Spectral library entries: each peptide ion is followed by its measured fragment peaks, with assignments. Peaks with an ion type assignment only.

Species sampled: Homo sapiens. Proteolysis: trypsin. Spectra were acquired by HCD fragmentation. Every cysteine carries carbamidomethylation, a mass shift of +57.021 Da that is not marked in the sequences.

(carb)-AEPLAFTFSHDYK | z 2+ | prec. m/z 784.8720
110.071:81 [imm H]
115.051:456 [b1+]
120.081:756 [imm F]
129.103:314 [y1-H2O+]
130.086:81 [y1-NH3+]
136.076:65 [imm Y]
147.113:312 [y1+]
183.149:999 [int PL-CO]
211.144:639 [int PL]
219.111:42 [int AF]
225.097:39 [int SH]
235.108:43 [int FS]
244.093:275 [b2+]
249.122:68 [int FT]
253.093:153 [int HD]
282.181:537 [int PLA]
310.177:347 [y2+]
340.125:229 [int SHD]
341.147:288 [b3+]
425.202:133 [y3+]
454.232:63 [b4+]
487.193:72 [int FSHD]
503.189:45 [int SHDY]
562.263:246 [y4+]
649.281:243 [y5+]
663.325:59 [y11++]
796.362:215 [y6+]
897.410:250 [y7+]
1044.484:305 [y8+]
1115.504:333 [y9+]
1228.599:138 [y10+]
How sure: 99%

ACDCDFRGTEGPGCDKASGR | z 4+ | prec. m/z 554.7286
155.081:130 [int GP]
159.076:130 [int GT]
175.118:213 [y1+]
204.079:340 [a2+]
232.074:383 [b2+]
232.139:114 [y2+]
259.655:187 [y5++]
276.064:399 [int CD]
319.171:382 [y3+]
390.208:947 [y4+]
391.090:119 [int DCD]
397.183:128 [y7++]
474.221:624 [y9++]
502.732:650 [y10++]
518.303:626 [y5+]
532.249:651 [y15+++]
532.583:860 [y15+++ isotope]
570.592:217 [y16+++]
623.934:367 [y17+++]
624.268:477 [y17+++ isotope]
633.331:448 [y6+]
646.284:130 [y13++]
662.276:999 [y18+++]
715.621:130 [y19+++]
715.953:280 [y19+++ isotope]
793.358:250 [y7+]
797.867:157 [y15++]
798.370:197 [y15++ isotope]
850.379:526 [y8+]
855.382:173 [y16++]
947.434:123 [y9+]
1004.453:143 [y10+]
How sure: 99%